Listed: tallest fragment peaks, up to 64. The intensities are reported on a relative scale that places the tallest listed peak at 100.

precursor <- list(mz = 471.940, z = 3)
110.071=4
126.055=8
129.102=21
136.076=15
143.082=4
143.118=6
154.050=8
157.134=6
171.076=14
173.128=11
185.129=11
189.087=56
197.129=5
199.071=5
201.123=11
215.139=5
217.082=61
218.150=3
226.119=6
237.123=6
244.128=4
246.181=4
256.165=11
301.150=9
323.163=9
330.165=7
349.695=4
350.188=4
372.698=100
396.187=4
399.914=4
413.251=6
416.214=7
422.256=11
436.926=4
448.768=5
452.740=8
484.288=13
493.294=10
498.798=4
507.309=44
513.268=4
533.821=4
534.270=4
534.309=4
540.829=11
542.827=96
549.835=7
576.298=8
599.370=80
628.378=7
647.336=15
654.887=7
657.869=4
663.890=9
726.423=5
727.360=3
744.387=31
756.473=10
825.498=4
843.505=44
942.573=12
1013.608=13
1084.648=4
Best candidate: SEIAAVSKRPEKV
Probability: 0.99
Formula: C61H108N18O20 | Bonds covered: 9 of 12 | Organism: Homo sapiens | Precursor neutral mass: 1412.798 Da | Stretches of unproven order: R9-E11, K12-V13
What each peak is:
110.071=4 (?)
126.055=8 (?)
129.102=21 (?)
136.076=15 (?)
143.082=4 (internal-AA)
143.118=6 (?)
154.050=8 (?)
157.134=6 (internal-IA-28)
171.076=14 (?)
173.128=11 (?)
185.129=11 (internal-IA)
189.087=56 (a2)
197.129=5 (?)
199.071=5 (b2-18)
201.123=11 (?)
215.139=5 (?)
217.082=61 (b2)
218.150=3 (?)
226.119=6 (?)
237.123=6 (?)
244.128=4 (?)
246.181=4 (y2)
256.165=11 (internal-IAA)
301.150=9 (?)
323.163=9 (?)
330.165=7 (b3)
349.695=4 (?)
350.188=4 (?)
372.698=100 (?)
396.187=4 (?)
399.914=4 (y11^3)
413.251=6 (y7-18^2)
416.214=7 (?)
422.256=11 (y7^2)
436.926=4 (?)
448.768=5 (?)
452.740=8 (?)
484.288=13 (?)
493.294=10 (?)
498.798=4 (y9-17^2)
507.309=44 (y9^2)
513.268=4 (?)
533.821=4 (y10-18^2)
534.270=4 (?)
534.309=4 (y10-17^2)
540.829=11 (?)
542.827=96 (y10^2)
549.835=7 (?)
576.298=8 (?)
599.370=80 (y11^2)
628.378=7 (y5)
647.336=15 (?)
654.887=7 (y12-18^2)
657.869=4 (?)
663.890=9 (y12^2)
726.423=5 (?)
727.360=3 (?)
744.387=31 (?)
756.473=10 (y6)
825.498=4 (y7-18)
843.505=44 (y7)
942.573=12 (y8)
1013.608=13 (y9)
1084.648=4 (y10)

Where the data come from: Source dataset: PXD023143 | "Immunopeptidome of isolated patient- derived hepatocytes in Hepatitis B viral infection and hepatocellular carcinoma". Species sampled: Homo sapiens. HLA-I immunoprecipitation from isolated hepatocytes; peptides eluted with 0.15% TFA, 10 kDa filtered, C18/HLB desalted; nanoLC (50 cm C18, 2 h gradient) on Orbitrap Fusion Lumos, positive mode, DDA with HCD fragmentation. The sample: extract: HLA-I bound peptides (immunoprecipitation). The peptides were analyzed without enzymatic digestion. Data were collected with HCD fragmentation on Orbitrap Fusion Lumos.